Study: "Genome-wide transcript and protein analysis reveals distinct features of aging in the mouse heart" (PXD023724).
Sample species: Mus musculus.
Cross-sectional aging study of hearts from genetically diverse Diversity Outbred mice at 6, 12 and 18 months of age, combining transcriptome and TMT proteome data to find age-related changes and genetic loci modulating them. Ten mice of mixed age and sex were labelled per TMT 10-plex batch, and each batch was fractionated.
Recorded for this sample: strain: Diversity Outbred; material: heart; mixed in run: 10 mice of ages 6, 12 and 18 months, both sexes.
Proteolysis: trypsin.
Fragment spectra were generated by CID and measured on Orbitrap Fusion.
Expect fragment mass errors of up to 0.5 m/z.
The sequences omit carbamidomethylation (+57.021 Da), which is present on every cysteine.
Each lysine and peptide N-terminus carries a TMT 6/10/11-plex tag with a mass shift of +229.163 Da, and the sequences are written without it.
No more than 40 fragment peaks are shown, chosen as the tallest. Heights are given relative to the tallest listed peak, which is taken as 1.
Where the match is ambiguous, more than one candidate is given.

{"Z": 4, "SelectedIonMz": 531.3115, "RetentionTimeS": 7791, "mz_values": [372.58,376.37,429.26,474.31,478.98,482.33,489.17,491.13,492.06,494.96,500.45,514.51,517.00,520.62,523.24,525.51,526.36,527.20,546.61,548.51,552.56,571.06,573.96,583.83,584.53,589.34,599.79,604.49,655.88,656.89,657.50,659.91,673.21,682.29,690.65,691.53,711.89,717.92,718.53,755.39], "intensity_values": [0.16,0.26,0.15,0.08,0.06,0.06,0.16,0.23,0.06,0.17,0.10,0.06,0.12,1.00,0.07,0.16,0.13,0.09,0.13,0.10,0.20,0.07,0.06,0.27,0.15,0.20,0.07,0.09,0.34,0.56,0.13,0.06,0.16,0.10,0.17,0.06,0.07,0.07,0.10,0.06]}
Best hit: REVENVAITALEGLK, carrying a sodium ion in place of a proton (+21.982 Da) at an undetermined site
ID confidence: high
Other contenders: none in contention
Organism: Mus musculus; Observed mass: 2121.217 Da
Ions assigned:
372.58  b4++
376.37  y1
429.26  b5++
478.98  b6++
514.51  b7++
546.61  y3
548.51  y8++
571.06  b8++
583.83  y9++
656.89  b10++
690.65  y11++